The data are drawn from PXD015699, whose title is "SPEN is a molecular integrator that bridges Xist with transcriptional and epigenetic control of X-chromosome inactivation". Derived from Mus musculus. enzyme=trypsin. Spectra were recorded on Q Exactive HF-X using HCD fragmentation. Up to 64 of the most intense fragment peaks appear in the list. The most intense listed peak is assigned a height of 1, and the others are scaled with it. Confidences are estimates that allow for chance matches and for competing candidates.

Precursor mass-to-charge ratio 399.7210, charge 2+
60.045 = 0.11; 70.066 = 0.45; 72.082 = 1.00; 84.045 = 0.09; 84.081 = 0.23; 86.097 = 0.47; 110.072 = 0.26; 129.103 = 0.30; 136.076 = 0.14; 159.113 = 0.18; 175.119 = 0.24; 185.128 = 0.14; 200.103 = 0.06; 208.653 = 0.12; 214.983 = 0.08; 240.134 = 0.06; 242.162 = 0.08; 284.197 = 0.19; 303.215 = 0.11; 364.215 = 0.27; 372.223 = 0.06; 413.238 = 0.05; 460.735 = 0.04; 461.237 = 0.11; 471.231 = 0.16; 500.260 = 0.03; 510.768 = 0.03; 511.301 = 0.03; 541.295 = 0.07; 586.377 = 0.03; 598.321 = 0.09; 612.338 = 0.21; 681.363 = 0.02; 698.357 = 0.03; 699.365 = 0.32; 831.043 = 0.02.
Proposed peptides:
1) VSAQEVR[Label:13C(6)15N(4)] [0.99]
Chemical formula: C26[13C]6H57N7[15N]4O12
Precursor mass error: +0.5 ppm
Matched intensity: 42%
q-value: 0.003
Source protein: Ezrin (Ezr, P26040)
Location: 65-71
Species: Mus musculus
Neutral mass: 797.427 Da
Peak assignments: imm S at 60.045, imm V at 72.082, imm E-H2O at 84.045, a_2 at 159.113, y_1 at 185.128, b_3-H2O at 240.134, y_2 at 284.197, y_3 at 413.238, y_4 at 541.295, y_5 at 612.338, y_6-H2O at 681.363, y_6 at 699.365